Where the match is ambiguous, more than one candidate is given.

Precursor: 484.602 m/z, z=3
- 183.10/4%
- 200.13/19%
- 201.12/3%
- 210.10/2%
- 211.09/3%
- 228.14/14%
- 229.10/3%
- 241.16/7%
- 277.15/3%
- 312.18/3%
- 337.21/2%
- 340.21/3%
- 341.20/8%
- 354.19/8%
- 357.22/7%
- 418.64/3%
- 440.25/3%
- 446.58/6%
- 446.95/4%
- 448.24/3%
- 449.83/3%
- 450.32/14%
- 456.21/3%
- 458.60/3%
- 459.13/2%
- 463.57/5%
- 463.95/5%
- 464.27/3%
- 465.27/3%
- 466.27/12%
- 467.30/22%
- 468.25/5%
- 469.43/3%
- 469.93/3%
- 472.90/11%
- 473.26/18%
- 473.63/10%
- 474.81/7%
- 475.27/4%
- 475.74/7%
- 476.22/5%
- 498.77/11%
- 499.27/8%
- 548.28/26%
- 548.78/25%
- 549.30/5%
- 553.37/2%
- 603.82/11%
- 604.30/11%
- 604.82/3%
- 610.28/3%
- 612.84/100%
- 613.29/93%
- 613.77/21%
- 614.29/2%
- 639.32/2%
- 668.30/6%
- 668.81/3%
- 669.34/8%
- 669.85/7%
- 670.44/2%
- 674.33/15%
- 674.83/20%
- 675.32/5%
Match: NLEVTVKDLQHR
Chance of being right: 99%
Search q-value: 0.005 | Order taken from the database: N1-L2, T5-K7, H11-R12
Annotation: y(10)(2+) (612.84), y(9)(2+) (548.28), a(2) (200.13), b(8)(2+) (450.32), b(2) (228.14), y(10)-H2O(2+) (603.82), y(8)(2+) (498.77), b(3) (357.22), y(5) (668.30), b(4) (456.21), y(3) (440.25), y(2) (312.18), y(4) (553.37)

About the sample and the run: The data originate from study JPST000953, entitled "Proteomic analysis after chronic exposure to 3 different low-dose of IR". Conditions of this sample: organism: Oryzias latipes; material: whole body. Protease for the digest: trypsin. The fragment scans are low resolution (about ±0.5 m/z).